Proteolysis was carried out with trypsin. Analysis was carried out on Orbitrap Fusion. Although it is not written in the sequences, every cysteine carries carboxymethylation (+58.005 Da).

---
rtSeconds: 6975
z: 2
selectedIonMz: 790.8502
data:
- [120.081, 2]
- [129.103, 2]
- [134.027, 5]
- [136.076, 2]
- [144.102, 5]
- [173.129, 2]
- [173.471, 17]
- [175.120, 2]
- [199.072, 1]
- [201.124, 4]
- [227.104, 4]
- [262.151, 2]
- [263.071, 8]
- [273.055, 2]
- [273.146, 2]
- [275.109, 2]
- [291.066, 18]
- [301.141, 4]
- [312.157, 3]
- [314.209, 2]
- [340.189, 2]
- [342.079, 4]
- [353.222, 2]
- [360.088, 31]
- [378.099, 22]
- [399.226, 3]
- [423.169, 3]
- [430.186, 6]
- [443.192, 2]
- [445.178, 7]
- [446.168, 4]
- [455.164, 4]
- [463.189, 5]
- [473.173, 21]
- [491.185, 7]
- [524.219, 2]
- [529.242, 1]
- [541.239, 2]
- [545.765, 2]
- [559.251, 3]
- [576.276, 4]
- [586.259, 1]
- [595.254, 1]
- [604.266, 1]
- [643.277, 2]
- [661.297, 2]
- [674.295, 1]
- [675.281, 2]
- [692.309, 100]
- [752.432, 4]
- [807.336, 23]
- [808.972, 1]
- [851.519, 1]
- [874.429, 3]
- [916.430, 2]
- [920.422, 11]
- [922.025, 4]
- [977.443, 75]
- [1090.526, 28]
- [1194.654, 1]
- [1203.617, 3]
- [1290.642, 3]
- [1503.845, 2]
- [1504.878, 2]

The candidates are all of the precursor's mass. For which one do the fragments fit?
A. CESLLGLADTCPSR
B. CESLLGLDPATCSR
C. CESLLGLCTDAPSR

B: CESLLGLDPATCSR. Matching b and y ions: 14 for A, 18 for B and 14 for C.

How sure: very strong, 99%
Fragment annotation:
| m/z | ion |
|---|---|
| 134.03 | a1 |
| 173.13 | internal SL-28 |
| 175.12 | y1 |
| 201.12 | internal SL |
| 262.15 | y2 |
| 263.07 | a2 |
| 273.06 | b2-18 |
| 291.07 | b2 |
| 314.21 | internal SLL |
| 360.09 | b3-18 |
| 378.10 | b3 |
| 399.23 | internal LGLD |
| 423.17 | y3 |
| 463.19 | a4 |
| 473.17 | b4-18 |
| 491.19 | b4 |
| 524.22 | y4 |
| 545.77 | y10(2+) |
| 576.28 | a5 |
| 586.26 | b5-18 |
| 595.25 | y5 |
| 604.27 | b5 |
| 643.28 | b6-18 |
| 661.30 | b6 |
| 674.30 | y6-18 |
| 675.28 | y6-17 |
| 692.31 | y6 |
| 807.34 | y7 |
| 920.42 | y8 |
| 977.44 | y9 |
| 1090.53 | y10 |
| 1203.62 | y11 |
| 1290.64 | y12 |